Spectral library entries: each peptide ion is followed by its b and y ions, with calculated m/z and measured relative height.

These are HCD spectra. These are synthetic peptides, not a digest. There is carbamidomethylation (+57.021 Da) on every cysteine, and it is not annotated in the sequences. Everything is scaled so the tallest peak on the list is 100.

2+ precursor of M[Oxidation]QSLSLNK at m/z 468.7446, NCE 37
{147.113, 52%} "y1"
{261.156, 100%} "y2"
{276.101, 36%} "b2"
{363.133, 19%} "b3"
{374.240, 33%} "y3"
{461.272, 67%} "y4"
{563.249, 4%} "b5"
{574.356, 20%} "y5"
{661.388, 33%} "y6"
{789.446, 4%} "y7"

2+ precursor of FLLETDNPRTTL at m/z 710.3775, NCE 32
{132.102, 2%} "y1"
{261.160, 95%} "b2"
{374.244, 12%} "b3"
{490.298, 4%} "y4"
{503.286, 4%} "b4"
{580.301, 2%} "y10^2"
{587.351, 47%} "y5"
{701.394, 48%} "y6"
{816.421, 32%} "y7"
{917.469, 94%} "y8"
{1046.511, 95%} "y9"
{1086.558, 1%} "b9"
{1159.595, 100%} "y10"
{1272.679, 6%} "y11"

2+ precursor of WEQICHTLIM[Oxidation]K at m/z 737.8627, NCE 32
{147.113, 35%} "y1"
{294.148, 100%} "y2"
{316.129, 72%} "b2"
{407.232, 31%} "y3"
{444.188, 80%} "b3"
{516.272, 4%} "y8^2"
{520.316, 18%} "y4"
{534.750, 4%} "b8^2"
{557.272, 11%} "b4"
{580.302, 32%} "y9^2"
{591.292, 7%} "b9^2"
{621.364, 26%} "y5"
{644.823, 27%} "y10^2"
{717.302, 4%} "b5"
{758.423, 34%} "y6"
{918.454, 68%} "y7"
{955.409, 24%} "b7"
{1031.538, 45%} "y8"
{1068.493, 42%} "b8"
{1159.596, 40%} "y9"
{1181.577, 42%} "b9"
{1288.639, 11%} "y10"
{1328.613, 8%} "b10"

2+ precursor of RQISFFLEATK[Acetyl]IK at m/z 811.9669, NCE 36
{147.113, 71%} "y1"
{260.197, 55%} "y2"
{285.167, 8%} "b2"
{390.214, 12%} "b6^2"
{398.251, 8%} "b3"
{430.302, 37%} "y3"
{446.756, 11%} "b7^2"
{485.283, 7%} "b4"
{511.277, 15%} "b8^2"
{531.350, 17%} "y4"
{597.319, 3%} "b10^2"
{602.387, 16%} "y5"
{632.352, 26%} "b5"
{731.430, 10%} "y6"
{779.420, 70%} "b6"
{844.514, 3%} "y7"
{892.504, 53%} "b7"
{991.582, 3%} "y8"
{1021.547, 100%} "b8"
{1092.584, 35%} "b9"
{1193.631, 83%} "b10"
{1363.737, 55%} "b11"
{1476.821, 10%} "b12"

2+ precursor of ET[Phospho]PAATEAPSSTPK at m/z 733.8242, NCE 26
{244.166, 16%} "y2"
{311.064, 13%} "b2"
{345.213, 4%} "y3"
{432.245, 1%} "y4"
{479.154, 10%} "b4"
{519.277, 2%} "y5"
{550.191, 4%} "b5"
{578.796, 100%} "y12^2"
{616.330, 44%} "y6"
{687.367, 38%} "y7"
{816.410, 36%} "y8"
{917.457, 81%} "y9"
{988.495, 46%} "y10"
{1059.532, 11%} "y11"
{1156.584, 23%} "y12"

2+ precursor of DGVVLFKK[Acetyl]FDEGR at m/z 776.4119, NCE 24
{175.119, 4%} "y1"
{232.140, 20%} "y2"
{272.124, 52%} "b3"
{361.183, 70%} "y3"
{371.193, 42%} "b4"
{461.243, 3%} "y7^2"
{476.210, 10%} "y4"
{484.277, 27%} "b5"
{534.777, 15%} "y8^2"
{591.319, 38%} "y9^2"
{623.278, 20%} "y5"
{631.345, 16%} "b6"
{640.854, 53%} "y10^2"
{690.388, 7%} "y11^2"
{718.898, 100%} "y12^2"
{759.440, 4%} "b7"
{793.384, 52%} "y6"
{921.479, 48%} "y7"
{929.545, 13%} "b8"
{1068.547, 73%} "y8"
{1076.614, 6%} "b9"
{1181.631, 43%} "y9"
{1191.641, 41%} "b10"
{1280.700, 13%} "y10"
{1320.683, 9%} "b11"

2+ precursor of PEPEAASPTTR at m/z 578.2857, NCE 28
{175.119, 3%} "y1"
{227.103, 100%} "b2"
{324.155, 1%} "b3"
{453.198, 3%} "b4"
{465.238, 76%} "y9^2"
{474.267, 12%} "y4"
{524.235, 2%} "b5"
{561.299, 17%} "y5"
{595.272, 1%} "b6"
{632.336, 13%} "y6"
{703.373, 24%} "y7"
{832.416, 7%} "y8"
{929.469, 35%} "y9"

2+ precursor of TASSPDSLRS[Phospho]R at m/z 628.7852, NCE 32
{173.092, 100%} "b2"
{175.119, 18%} "y1"
{260.124, 31%} "b3"
{342.117, 3%} "y2"
{347.156, 14%} "b4"
{349.671, 5%} "y5^2"
{455.711, 45%} "y7^2"
{498.218, 8%} "y3"
{499.227, 23%} "y8^2"
{542.743, 30%} "y9^2"
{559.236, 23%} "b6"
{578.261, 10%} "y10^2"
{698.335, 49%} "y5"
{910.414, 75%} "y7"
{915.453, 12%} "b9"
{997.446, 12%} "y8"
{1084.478, 27%} "y9"

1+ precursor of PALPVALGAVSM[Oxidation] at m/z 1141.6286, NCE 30
{169.097, 22%} "b2"
{282.181, 54%} "b3"
{352.154, 12%} "y3"
{379.234, 18%} "b4"
{478.302, 38%} "b5"
{480.212, 13%} "y5"
{549.340, 100%} "b6"
{593.296, 29%} "y6"
{662.424, 41%} "b7"
{664.333, 23%} "y7"
{719.445, 22%} "b8"
{790.482, 31%} "b9"
{860.455, 50%} "y9"
{973.539, 12%} "y10"

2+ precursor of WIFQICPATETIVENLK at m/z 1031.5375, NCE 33
{147.113, 5%} "y1"
{260.197, 4%} "y2"
{300.171, 70%} "b2"
{374.240, 12%} "y3"
{447.239, 20%} "b3"
{503.282, 21%} "y4"
{575.298, 34%} "b4"
{602.351, 28%} "y5"
{607.835, 6%} "y11^2"
{687.850, 8%} "y12^2"
{688.382, 18%} "b5"
{715.435, 9%} "y6"
{816.483, 13%} "y7"
{848.412, 2%} "b6"
{945.525, 8%} "y8"
{1046.573, 12%} "y9"
{1117.610, 7%} "y10"
{1214.663, 100%} "y11"
{1374.693, 67%} "y12"
{1487.777, 17%} "y13"
{1615.836, 3%} "y14"
{1762.904, 4%} "y15"

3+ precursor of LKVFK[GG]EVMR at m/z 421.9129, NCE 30
{175.119, 45%} "y1"
{203.118, 3%} "y3^2"
{242.186, 32%} "b2"
{306.159, 55%} "y2"
{341.255, 18%} "b3"
{388.708, 11%} "y5^2"
{405.228, 79%} "y3"
{462.242, 18%} "y6^2"
{488.323, 9%} "b4"
{511.776, 3%} "y7^2"
{534.270, 100%} "y4"
{575.824, 29%} "y8^2"
{776.408, 24%} "y5"